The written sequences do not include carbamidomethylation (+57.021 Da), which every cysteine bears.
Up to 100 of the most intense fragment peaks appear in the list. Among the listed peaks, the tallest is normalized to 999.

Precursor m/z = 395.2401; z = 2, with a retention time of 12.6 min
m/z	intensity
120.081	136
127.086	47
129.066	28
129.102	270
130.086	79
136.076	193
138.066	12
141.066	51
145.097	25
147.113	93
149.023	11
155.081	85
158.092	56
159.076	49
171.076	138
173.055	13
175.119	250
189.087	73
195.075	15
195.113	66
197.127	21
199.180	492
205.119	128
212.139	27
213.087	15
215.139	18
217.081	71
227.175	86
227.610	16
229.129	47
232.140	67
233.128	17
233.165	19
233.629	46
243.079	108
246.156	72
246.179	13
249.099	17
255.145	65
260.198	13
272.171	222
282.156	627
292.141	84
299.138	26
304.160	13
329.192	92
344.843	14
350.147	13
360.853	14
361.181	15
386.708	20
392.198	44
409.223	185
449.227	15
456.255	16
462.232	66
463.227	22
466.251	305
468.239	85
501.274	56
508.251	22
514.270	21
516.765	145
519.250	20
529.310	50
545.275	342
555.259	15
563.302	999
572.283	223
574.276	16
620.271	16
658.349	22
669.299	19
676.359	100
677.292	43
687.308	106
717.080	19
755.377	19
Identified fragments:
y1: 175.12
y2: 272.17
y4: 466.25
y4^2+: 233.63
y5: 563.30
y5^2+: 282.16
b2: 227.18
y1-NH3: 158.09
y2-NH3: 255.15
y4-NH3: 449.23
a2: 199.18
int(PG-CO): 127.09
int(PG): 155.08
int(PGH): 292.14
Putative IDs: {"LLPGHPR": "strong, 95%"}
Modifications: none
Theoretical neutral mass: 788.4657 Da
Backbone bonds with an ion: 4 of 6
Protein: Structural maintenance of chromosomes flexible hinge domain-containing protein 1 (SMCHD1, A6NHR9)
Protein positions: 922-928
Protein's organism: Homo sapiens
Precursor neutral mass: 788.466 Da
Residues the ladder does not order: G4-H5

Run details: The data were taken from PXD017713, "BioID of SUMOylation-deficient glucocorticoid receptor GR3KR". The biological material was derived from Homo sapiens. Conditions of this sample: strain: Flp-In 293 T-REx; material: cells; genotype: BirA*-GR3KR SUMOylation-deficient glucocorticoid receptor (K277,293,703R), tetracycline-inducible; treatment: vehicle (ethanol); time: 6 h; extract: Strep-Tactin biotin pull-down. Cleaved with trypsin. The spectra come from LTQ Orbitrap Elite, and fragmentation was by HCD.